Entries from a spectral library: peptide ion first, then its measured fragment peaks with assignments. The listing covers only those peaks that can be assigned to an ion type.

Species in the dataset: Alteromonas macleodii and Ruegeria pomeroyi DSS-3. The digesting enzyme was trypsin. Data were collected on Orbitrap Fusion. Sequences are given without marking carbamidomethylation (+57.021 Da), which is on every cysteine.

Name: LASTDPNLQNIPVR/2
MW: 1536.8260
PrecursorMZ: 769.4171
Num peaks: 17
157.133 197 a2
175.119 248 y1
185.128 325 b2
286.103 117 internal STD-H2O
304.113 80 internal STD
325.187 66 internal PNL
371.239 520 y3
484.323 66 y4
525.806 186 y9^2+
598.366 123 y5
726.426 218 y6
839.510 113 y7
953.553 73 y8
1050.604 999 y9
1165.629 169 y10
1266.684 83 y11
1353.702 112 y12
Confidence in the match: high